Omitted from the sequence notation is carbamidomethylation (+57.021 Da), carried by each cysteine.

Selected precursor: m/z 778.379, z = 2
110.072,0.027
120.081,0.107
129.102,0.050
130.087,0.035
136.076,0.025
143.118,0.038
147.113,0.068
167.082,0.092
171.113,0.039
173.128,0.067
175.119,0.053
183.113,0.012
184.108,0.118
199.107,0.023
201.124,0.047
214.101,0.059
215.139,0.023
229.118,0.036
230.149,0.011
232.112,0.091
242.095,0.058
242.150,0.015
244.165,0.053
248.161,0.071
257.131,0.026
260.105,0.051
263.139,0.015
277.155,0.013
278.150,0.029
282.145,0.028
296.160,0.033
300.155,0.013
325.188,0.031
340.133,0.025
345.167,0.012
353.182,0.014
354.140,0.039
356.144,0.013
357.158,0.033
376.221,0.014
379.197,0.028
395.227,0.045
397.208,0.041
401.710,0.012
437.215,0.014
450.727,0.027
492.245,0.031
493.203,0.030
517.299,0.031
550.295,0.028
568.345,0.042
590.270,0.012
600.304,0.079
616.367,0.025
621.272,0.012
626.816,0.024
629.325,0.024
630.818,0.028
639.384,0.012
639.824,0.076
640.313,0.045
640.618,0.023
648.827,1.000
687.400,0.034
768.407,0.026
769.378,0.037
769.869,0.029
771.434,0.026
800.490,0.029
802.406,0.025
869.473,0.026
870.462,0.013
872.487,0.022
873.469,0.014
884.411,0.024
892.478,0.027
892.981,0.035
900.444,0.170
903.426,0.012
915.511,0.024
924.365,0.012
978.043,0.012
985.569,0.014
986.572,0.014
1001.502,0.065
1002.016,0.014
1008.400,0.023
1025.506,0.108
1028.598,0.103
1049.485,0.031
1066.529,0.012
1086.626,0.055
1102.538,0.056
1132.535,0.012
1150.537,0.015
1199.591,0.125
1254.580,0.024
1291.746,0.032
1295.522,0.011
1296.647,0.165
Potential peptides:
#1 QMPPTTPSSSFFTK - very high, 99%
Formula: C70H106N16O22S
Matched intensity: 58%
Organism: Homo sapiens
Observed mass: 1554.743 Da
Order taken from the database: Q1-M2, P7-S9, S10-F11
Fragment annotation:
- immonium F, 120.081
- y1-H2O, 129.102
- y1-NH3, 130.087
- y1, 147.113
- int PT-CO, 171.113
- int PT, 199.107
- y2-H2O, 230.149
- a2, 232.112
- b2-H2O, 242.095
- y2, 248.161
- b2, 260.105
- int PPT-H2O, 278.150
- int PTT-H2O, 282.145
- int PPT, 296.160
- int PTT, 300.155
- b3-NH3, 340.133
- b3, 357.158
- y3, 395.227
- int PPTT, 397.208
- y8^2, 450.727
- y9-H2O^2, 492.245
- y11^2, 600.304
- y5, 629.325
- y12-H2O^2, 639.824
- y12-NH3^2, 640.313
- y12^2, 648.827
- p-H2O^2, 769.378
- p-NH3^2, 769.869
- y8, 900.444
- y9, 1001.502
- y10, 1102.538
- y11, 1199.591
- y12, 1296.647

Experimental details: The specimen is from Homo sapiens. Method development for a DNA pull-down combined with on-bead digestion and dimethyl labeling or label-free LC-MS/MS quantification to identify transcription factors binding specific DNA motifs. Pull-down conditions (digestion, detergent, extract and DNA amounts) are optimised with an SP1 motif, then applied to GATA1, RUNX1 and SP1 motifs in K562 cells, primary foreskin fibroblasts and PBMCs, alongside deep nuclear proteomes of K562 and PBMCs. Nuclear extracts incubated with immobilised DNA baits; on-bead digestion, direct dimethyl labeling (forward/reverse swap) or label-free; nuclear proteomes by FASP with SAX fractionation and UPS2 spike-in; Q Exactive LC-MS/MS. The sample: material: peripheral blood mononuclear cell nuclear extract; treatment: none (nuclear proteome); extract: nuclear extract, FASP digest; method: label-free, SAX fractionation; fraction: SAX pH 11. Fragmentation | HCD.